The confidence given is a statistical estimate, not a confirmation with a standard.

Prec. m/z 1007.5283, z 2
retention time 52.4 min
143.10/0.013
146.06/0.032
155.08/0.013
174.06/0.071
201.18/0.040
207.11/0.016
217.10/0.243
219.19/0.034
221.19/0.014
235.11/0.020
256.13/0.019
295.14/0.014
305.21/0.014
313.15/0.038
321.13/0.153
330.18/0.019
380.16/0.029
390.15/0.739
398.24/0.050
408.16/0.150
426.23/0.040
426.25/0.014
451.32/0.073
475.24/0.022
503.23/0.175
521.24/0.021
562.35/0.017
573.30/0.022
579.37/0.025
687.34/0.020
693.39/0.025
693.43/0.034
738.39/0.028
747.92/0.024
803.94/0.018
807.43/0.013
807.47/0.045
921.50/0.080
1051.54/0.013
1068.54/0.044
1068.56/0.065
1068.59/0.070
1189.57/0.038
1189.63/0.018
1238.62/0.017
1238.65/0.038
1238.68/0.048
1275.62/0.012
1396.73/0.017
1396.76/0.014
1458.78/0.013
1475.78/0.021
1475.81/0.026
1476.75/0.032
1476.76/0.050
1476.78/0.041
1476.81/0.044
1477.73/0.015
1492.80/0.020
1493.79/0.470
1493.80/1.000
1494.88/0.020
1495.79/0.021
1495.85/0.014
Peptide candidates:
1. (+42.01)-MFSIPGTGIFNNNQK(+304.21): 0.99
Modified residues: acetylation on the N-terminus and an iTRAQ 8-plex tag on K15 | Calculated monoisotopic mass: 2013.0297 Da | Precursor error: +6.2 ppm | Matched intensity: 73% | Bond coverage: 12 of 14 | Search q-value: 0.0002 | Neutral mass: 2013.042 Da | Order not shown by the fragments: G6-T7, G8-I9
Annotated peaks:
- 451.32: y1
- 579.37: y2
- 693.43: y3
- 807.47: y4
- 921.50: y5
- 1068.56: y6
- 1238.68: y8
- 1396.76: y10
- 1493.80: y11
- 803.94: y12++
- 174.06: b1
- 321.13: b2
- 408.16: b3
- 521.24: b4
- 562.35: y2-NH3
- 1051.54: y6-NH3
- 1475.78: y11-H2O
- 1476.78: y11-NH3
- 738.39: y11-H2O++
- 390.15: b3-H2O
- 503.23: b4-H2O
- 1189.57: b11-H2O
- 146.06: a1
- 380.16: a3
- 155.08: internal PG
- 207.11: internal FS-CO
- 217.10: internal FS-H2O
- 235.11: internal FS
- 256.13: internal PGT
- 313.15: internal PGTG
- 426.23: internal PGTGI
- 573.30: internal PGTGIF

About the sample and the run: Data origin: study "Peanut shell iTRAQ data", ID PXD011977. The sample is from Arachis hypogaea. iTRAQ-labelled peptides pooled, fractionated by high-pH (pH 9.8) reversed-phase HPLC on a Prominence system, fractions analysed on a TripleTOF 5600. Experimental condition: run type: fraction series; material: shell; extract: high-pH reversed-phase peptide fraction; itraq channels: mixed treatment conditions. Protease used: trypsin. What were the spectra measured on? TripleTOF 5600.